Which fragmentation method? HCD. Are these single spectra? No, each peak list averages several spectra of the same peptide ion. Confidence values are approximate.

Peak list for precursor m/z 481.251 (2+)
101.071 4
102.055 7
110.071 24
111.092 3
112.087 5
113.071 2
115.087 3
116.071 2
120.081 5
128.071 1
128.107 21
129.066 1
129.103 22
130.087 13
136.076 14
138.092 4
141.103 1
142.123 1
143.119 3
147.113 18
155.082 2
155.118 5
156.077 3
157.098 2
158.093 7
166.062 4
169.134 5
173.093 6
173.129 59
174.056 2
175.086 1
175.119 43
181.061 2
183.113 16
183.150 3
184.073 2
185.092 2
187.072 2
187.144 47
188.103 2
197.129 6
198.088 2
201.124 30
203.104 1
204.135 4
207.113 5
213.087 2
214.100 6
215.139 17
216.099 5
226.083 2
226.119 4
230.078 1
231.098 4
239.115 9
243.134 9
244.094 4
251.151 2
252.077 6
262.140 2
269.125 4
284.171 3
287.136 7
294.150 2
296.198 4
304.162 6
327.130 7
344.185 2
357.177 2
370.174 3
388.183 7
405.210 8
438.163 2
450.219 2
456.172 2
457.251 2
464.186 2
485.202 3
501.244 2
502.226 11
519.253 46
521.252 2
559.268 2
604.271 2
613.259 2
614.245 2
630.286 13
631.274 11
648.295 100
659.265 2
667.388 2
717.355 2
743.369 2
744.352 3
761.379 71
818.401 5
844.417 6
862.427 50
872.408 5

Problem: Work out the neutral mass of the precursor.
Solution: In daltons, 960.487, from (m/z − 1.00728) × 2.

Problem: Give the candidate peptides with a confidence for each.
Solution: VTIENTER (prob. 0.99)

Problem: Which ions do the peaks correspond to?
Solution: {"648.295": "y5", "761.379": "y6", "173.129": "a2", "862.427": "y7", "187.144": "int. TI-CO", "519.253": "y4", "175.119": "y1", "201.124": "b2", "215.139": "int. TI", "183.113": "b2-H2O", "630.286": "y5-H2O", "502.226": "y4-NH3", "631.274": "y5-NH3", "243.134": "int. IE", "405.210": "y3", "287.136": "y2-NH3", "158.093": "y1-NH3", "388.183": "y3-NH3", "102.055": "Imm-E", "197.129": "int. TI-H2O", "844.417": "y7-H2O", "304.162": "y2", "216.099": "int. NT", "112.087": "Imm-R-NH3", "296.198": "b3-H2O", "244.094": "int. EN", "231.098": "int. TE", "744.352": "y6-NH3", "188.103": "int. NT-CO", "198.088": "int. NT-H2O", "226.083": "int. EN-H2O", "501.244": "y4-H2O", "743.369": "y6-H2O", "213.087": "int. TE-H2O", "357.177": "int. IEN", "344.185": "int. TIE", "203.104": "int. TE-CO"}

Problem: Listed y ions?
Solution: y1, y2, y3, y4, y5, y6 and y7.